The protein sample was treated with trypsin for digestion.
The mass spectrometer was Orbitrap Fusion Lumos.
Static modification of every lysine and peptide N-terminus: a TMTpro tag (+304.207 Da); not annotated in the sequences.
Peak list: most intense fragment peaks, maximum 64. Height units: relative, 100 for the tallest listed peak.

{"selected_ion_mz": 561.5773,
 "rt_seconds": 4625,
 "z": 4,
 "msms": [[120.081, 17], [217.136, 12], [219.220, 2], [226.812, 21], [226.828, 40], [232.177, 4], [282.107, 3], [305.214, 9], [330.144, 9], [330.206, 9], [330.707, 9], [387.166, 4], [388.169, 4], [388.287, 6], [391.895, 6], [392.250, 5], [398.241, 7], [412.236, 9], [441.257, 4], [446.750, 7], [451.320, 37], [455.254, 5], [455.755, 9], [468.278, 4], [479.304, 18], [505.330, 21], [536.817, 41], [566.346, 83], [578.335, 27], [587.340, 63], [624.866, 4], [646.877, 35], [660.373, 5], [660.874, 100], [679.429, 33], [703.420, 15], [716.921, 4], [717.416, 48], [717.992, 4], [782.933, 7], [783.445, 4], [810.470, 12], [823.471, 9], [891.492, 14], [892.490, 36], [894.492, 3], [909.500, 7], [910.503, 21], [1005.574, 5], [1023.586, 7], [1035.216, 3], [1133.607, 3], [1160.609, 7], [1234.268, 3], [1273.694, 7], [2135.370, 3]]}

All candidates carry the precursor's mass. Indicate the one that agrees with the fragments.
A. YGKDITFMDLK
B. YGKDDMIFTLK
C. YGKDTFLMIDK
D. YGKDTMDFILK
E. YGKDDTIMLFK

Select C (YGKDTFLMIDK). Matched fragment ions of the b and y series: 8 for A, 4 for B, 11 for C, 5 for D and 5 for E.

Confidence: 99%
Assigned peaks: 120.081 = imm(F) | 305.214 = cleaved tag | 451.320 = y1 | 468.278 = b1 | 479.304 = b3 2+ | 536.817 = b4 2+ | 566.346 = y2 | 578.335 = b5-H2O 2+ | 587.340 = b5 2+ | 660.874 = b6 2+ | 679.429 = y3 | 717.416 = b7 2+ | 782.933 = b8 2+ | 810.470 = y4